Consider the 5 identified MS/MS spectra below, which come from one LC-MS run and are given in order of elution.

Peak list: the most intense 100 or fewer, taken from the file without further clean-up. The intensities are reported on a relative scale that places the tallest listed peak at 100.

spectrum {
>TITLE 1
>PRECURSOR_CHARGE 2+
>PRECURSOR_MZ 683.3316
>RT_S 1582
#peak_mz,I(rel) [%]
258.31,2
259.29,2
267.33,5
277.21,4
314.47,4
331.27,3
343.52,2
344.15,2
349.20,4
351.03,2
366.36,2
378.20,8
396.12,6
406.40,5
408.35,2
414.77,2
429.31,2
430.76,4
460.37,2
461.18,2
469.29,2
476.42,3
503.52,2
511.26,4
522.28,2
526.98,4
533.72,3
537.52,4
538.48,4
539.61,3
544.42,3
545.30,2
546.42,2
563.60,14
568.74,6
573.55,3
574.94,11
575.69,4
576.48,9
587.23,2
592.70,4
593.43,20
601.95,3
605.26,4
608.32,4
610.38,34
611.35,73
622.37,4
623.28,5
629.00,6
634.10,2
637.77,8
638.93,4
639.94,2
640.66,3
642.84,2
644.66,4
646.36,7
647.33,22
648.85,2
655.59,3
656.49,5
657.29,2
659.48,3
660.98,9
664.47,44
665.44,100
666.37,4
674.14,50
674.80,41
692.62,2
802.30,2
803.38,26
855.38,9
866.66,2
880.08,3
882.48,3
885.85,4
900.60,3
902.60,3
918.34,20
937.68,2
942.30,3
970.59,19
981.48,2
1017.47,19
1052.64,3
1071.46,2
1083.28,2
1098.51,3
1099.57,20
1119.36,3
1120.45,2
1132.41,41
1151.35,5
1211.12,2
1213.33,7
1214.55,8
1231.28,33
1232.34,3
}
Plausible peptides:
#1 K[Label:13C(6)]VDVDEYDENK[Label:13C(6)] | confident, 99%
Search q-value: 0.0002
Protein match: Actin-related protein 2/3 complex subunit 5 (Arpc5, Q9CPW4)
Matched peaks:
y2 267.33
b3-H2O 331.27
b3 349.20
y3-H2O 378.20
y3 396.12
y4 511.26
b5 563.60
prec-H2O++ 674.80
y6 803.38
b7 855.38
y7 918.34
b8 970.59
y8 1017.47
b9 1099.57
y9 1132.41
y10-NH3 1214.55
y10 1231.28
y10 13C 1232.34

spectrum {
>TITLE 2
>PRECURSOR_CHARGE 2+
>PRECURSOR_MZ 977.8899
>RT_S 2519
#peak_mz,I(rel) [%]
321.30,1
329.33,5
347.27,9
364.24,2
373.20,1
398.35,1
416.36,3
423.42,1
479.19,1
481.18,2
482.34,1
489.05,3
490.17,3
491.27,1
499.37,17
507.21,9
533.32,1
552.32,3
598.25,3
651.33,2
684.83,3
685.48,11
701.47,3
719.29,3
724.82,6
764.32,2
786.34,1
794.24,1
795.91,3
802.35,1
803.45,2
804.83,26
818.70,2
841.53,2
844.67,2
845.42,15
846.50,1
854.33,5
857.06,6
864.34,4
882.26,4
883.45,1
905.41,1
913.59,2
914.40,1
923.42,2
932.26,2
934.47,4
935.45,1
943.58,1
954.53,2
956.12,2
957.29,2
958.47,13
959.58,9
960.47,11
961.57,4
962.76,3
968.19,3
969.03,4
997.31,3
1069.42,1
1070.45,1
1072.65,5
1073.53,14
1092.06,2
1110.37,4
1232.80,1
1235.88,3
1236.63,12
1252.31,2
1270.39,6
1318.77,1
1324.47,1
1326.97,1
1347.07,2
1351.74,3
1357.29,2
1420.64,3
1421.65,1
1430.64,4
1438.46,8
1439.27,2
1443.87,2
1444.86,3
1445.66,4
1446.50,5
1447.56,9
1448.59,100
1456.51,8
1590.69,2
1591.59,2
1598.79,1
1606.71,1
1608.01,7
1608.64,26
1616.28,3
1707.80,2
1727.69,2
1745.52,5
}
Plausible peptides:
#1 C[Carbamidomethyl]SVC[Carbamidomethyl]PDYDLC[Carbamidomethyl]SVC[Carbamidomethyl]EGK[Label:13C(6)] | confident, 98%
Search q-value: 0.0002
Protein match: Sequestosome-1 (Sqstm1, Q64337)
Matched peaks:
b3-H2O 329.33
b3 347.27
b4-H2O 489.05
y4 499.37
b4 507.21
y5 598.25
y6 685.48
b6-H2O 701.47
b6 719.29
y12++ 724.82
y13++ 804.83
y7 845.42
y7 13C 846.50
b7-H2O 864.34
b7 882.26
b7 13C 883.45
y8 958.47
y8 13C 959.58
prec-H2O++ 969.03
b8 997.31
y9 1073.53
b9 1110.37
y10 1236.63
b10 1270.39
y11 1351.74
y12-H2O 1430.64
b12-H2O 1438.46
b12-H2O 13C 1439.27
y12 1448.59
b12 1456.51
y13 1608.64
b14 1745.52

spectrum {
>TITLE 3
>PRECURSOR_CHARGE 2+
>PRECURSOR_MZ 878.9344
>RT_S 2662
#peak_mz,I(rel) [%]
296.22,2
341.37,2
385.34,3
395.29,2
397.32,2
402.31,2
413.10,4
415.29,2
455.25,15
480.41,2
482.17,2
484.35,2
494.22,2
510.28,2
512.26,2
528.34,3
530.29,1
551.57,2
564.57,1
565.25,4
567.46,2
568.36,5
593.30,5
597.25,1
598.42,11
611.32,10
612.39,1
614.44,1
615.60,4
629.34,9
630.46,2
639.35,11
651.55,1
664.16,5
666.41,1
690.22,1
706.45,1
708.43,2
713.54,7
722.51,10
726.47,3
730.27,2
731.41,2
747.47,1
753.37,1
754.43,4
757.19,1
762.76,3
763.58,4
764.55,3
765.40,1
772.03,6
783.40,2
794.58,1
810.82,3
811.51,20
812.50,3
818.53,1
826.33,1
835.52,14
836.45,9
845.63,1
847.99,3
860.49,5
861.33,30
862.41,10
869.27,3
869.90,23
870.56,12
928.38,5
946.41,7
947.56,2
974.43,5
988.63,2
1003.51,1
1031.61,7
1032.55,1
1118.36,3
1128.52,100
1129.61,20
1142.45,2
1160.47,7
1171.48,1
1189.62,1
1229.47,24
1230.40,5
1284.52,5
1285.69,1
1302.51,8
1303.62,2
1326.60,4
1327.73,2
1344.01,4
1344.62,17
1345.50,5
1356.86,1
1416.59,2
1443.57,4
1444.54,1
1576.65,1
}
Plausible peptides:
#1 LTVVDTPGYGDAINC[Carbamidomethyl]R[Label:13C(6)] | confident, 99%
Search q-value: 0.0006
Protein match: Septin-2 (Septin2, P42208)
Matched peaks:
a4 385.34
b4-H2O 395.29
y3 455.25
b5 528.34
y4 568.36
b6-H2O 611.32
b6-H2O 13C 612.39
b6 629.34
b6 13C 630.46
y5 639.35
y13++ 722.51
b7 726.47
y6 754.43
y14++ 772.03
y7 811.51
y7 13C 812.50
prec-H2O++ 869.90
b9-H2O 928.38
b9 946.41
b9 13C 947.56
y8 974.43
b10 1003.51
y9 1031.61
y9 13C 1032.55
y10 1128.52
y10 13C 1129.61
y11 1229.47
y11 13C 1230.40
b13 1302.51
b13 13C 1303.62
y12-H2O 1326.60
y12-H2O 13C 1327.73
y12 1344.62
y12 13C 1345.50
b14 1416.59
y13 1443.57
y13 13C 1444.54

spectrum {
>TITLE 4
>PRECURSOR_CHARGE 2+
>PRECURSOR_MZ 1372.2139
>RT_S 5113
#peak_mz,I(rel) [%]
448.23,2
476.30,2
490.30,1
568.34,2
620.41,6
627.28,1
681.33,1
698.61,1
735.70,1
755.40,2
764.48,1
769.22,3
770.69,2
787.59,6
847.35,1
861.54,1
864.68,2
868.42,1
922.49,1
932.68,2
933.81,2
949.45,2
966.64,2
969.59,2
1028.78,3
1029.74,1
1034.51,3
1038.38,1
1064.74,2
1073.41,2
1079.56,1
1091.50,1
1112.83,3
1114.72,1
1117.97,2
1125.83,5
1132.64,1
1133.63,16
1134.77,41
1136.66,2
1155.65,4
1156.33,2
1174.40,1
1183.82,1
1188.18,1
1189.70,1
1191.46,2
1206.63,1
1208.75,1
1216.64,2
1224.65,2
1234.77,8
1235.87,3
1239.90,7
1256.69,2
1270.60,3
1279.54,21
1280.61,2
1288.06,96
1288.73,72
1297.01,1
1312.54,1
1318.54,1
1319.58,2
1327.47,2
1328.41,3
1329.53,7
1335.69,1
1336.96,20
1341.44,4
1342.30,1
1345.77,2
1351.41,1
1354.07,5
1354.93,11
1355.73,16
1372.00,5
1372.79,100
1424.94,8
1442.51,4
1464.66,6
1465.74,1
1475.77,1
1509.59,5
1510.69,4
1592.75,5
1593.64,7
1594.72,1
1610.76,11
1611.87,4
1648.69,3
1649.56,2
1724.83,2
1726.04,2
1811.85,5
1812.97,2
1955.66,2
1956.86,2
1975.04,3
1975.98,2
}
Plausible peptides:
#1 APPPLPPVYSMETETPTAEDIQLLK[Label:13C(6)] | confident, 99%
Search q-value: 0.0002
Protein match: Serine/threonine-protein phosphatase 2A 56 kDa regulatory subunit (Ppp2r5d, Q7TNL5)
Matched peaks:
a5 448.23
b5 476.30
y5 620.41
b8 769.22
b9 932.68
b9 13C 933.81
y10 1133.63
y20++ 1134.77
y11 1234.77
y11 13C 1235.87
b12 1279.54
b12 13C 1280.61
y23++ 1288.06
y24++ 1336.96
y12-H2O 1345.77
y13 1464.66
y13 13C 1465.74
b14 1509.59
b14 13C 1510.69
b15-H2O 1592.75
b15 1610.76
b15 13C 1611.87
y16 1811.85
y16 13C 1812.97
y17 1975.04
y17 13C 1975.98

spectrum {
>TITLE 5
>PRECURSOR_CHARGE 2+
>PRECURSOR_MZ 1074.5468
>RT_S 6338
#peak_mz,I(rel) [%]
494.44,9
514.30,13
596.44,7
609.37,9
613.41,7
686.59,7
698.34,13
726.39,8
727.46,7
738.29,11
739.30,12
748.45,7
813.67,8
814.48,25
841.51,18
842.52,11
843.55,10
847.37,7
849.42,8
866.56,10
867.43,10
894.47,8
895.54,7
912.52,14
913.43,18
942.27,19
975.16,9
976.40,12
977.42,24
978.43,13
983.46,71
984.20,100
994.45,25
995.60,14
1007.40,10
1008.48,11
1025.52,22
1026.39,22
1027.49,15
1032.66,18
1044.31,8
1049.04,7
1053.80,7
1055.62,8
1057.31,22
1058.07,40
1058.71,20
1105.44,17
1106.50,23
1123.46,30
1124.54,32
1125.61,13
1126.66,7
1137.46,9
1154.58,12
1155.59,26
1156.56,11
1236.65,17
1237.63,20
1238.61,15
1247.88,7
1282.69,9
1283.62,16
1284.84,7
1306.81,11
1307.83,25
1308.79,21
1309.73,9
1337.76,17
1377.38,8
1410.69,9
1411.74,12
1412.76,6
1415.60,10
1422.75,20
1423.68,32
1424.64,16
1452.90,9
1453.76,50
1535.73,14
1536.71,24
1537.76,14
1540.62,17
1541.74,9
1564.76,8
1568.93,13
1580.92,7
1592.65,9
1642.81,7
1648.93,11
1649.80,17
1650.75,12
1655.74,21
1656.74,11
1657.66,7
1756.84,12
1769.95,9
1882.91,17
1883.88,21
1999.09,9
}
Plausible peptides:
#1 TPMGIILDALEQQEDNINK[Label:13C(6)] | confident, 99%
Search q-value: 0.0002
Protein match: PRA1 family protein 3 (Arl6ip5, Q8R5J9)
Matched peaks:
y5 609.37
b6 613.41
a7 698.34
b7 726.39
y6 738.29
b8 841.51
b8 13C 842.52
y7-NH3 849.42
b9-H2O 894.47
b9 912.52
y8-NH3 977.42
y8-NH3 13C 978.43
y8 994.45
y8 13C 995.60
b10 1025.52
y9-NH3 1106.50
y9 1123.46
b11 1154.58
y10 1236.65
b12 1282.69
b13 1410.69
y12 1422.75
y13 1535.73
y14 1648.93

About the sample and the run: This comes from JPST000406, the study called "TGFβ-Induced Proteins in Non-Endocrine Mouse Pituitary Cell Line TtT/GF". Source organism: Mus musculus. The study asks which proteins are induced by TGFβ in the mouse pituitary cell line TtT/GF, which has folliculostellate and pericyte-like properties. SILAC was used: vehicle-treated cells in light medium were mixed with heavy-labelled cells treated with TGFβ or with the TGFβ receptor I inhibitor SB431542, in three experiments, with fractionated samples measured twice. Conditions of this sample: strain: TtT/GF; material: cultured cells; silac mix: vehicle (light) and SB431542 TGFβ receptor I inhibitor (heavy); fraction: fraction 2. For digestion, trypsin was used. The instrument was LTQ Orbitrap. Expect fragment mass errors of up to 0.5 m/z.